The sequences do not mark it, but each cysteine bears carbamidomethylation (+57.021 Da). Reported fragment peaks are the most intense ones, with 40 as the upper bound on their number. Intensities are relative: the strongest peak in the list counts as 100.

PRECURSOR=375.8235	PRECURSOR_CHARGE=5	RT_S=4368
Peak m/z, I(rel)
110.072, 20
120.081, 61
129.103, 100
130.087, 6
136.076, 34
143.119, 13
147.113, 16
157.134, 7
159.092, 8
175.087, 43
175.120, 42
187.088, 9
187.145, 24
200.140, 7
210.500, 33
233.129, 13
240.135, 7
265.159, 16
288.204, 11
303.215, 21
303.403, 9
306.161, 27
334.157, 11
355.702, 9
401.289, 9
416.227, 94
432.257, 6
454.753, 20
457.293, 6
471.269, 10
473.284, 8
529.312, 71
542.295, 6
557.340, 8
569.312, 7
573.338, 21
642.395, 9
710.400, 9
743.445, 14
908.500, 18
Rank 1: LKENGLLAKPTHGDIIR (probable, 90%)
Chemical formula: C83H143N25O24; Calculated mass: 1874.0738 Da; Error: +3.9 ppm; Explained intensity: 19%; Backbone bonds with an ion: 7 of 16; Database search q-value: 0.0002; From protein: Ornithine aminotransferase, mitochondrial (Oat, Q9VW26); Residues: 389-405; Order not fixed by the main ion series: L1-G5, L6-K9, P10-T11, G13-D14
Peak annotations: 110.072: immonium H, 175.120: y1, 288.204: y2, 355.702: y6 2+, 401.289: y3, 454.753: y8 2+, 542.295: b5, 573.338: y5, 710.400: y6, 908.500: y8

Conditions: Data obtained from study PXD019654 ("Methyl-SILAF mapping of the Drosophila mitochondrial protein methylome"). Biological source: Drosophila melanogaster. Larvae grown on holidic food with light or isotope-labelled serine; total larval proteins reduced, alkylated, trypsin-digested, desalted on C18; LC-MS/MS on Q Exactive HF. The proteins were cleaved with trypsin. Precursors were fragmented using HCD.